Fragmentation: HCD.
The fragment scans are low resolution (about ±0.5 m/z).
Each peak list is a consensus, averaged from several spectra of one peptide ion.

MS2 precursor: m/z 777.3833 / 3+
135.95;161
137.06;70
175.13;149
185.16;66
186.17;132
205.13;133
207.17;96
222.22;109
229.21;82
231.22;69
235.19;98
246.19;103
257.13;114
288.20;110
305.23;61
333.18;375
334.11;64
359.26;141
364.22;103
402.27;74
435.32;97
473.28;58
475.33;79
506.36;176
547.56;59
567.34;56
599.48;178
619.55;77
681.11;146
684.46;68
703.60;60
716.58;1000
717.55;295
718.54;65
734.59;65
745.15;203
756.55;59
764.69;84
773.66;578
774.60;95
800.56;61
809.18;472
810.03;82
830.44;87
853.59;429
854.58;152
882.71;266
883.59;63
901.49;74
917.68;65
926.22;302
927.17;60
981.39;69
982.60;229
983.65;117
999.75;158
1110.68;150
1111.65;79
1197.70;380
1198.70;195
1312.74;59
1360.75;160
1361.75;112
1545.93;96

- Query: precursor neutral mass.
  Neutral mass: 2329.128 Da; formula: (m/z − 1.00728) × 3.

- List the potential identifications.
  FGQFSFAGGAYSQEHPLFLAR
P(correct): 0.99

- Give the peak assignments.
  - 175.13: y1
- 246.19: y2
- 359.26: y3
- 506.36: y4
- 619.55: y5
- 853.59: y7
- 982.60: y8
- 1110.68: y9
- 1197.70: y10
- 599.48: y10 2+
- 1360.75: y11
- 681.11: y11 2+
- 745.15: y13 2+
- 1545.93: y14
- 773.66: y14 2+
- 809.18: y15 2+
- 882.71: y16 2+
- 926.22: y17 2+
- 999.75: y18 2+
- 205.13: b2
- 333.18: b3
- 567.34: b5
- 229.21: y2-NH3
- 305.23: a3
- 716.58: y6 or y12 2+
- 854.58: y7 iso1
- 983.65: y8 iso1
- 1111.65: y9 iso1
- 1198.70: y10 iso1
- 1361.75: y11 iso1

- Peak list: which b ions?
  b2, b3 and b5.

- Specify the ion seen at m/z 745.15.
  Peak m/z 745.15 -> y13 2+: the last 13 residues (GAYSQEHPLFLAR), charge 2+.

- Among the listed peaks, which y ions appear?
  y1, y2, y3, y4, y5, y7, y8, y9, y10, y11, y13, y14, y15, y16, y17 and y18.